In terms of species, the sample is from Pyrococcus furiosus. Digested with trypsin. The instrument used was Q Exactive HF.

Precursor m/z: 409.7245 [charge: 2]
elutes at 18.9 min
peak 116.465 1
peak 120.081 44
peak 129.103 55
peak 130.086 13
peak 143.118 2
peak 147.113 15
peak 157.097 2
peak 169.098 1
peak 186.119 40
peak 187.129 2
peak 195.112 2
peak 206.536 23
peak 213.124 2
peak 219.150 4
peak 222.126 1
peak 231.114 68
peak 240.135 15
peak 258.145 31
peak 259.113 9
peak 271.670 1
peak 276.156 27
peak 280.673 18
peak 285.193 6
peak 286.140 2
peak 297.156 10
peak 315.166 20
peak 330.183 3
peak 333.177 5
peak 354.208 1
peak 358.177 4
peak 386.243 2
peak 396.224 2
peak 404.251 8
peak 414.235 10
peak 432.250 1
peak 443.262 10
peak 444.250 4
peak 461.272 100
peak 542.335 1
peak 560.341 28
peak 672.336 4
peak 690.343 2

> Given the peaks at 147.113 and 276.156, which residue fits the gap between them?
Gap 129.043: glutamate (E), residue mass 129.043.

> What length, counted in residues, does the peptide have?
7 residues in total.

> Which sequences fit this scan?
- [Gln->pyro-Glu]-QFVGKEK - firm, 99%

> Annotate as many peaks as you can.
mz,ion
147.113,y1
276.156,y2
404.251,y3
461.272,y4
560.341,y5
280.673,y5 2+
354.208,y6 2+
358.177,b3
672.336,b6
129.103,y1-H2O
130.086,y1-NH3
258.145,y2-H2O
386.243,y3-H2O
443.262,y4-H2O
444.250,y4-NH3
542.335,y5-H2O
271.670,y5-H2O 2+
231.114,a2
330.183,a3
157.097,VG internal
285.193,VGK internal
297.156,GKE-H2O internal
315.166,GKE internal
414.235,VGKE internal
120.081,immonium F

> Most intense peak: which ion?
The peak at m/z 461.272 is y4: the last 4 residues (GKEK), charge 1+.

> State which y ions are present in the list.
y1, y2, y3, y4, y5 and y6.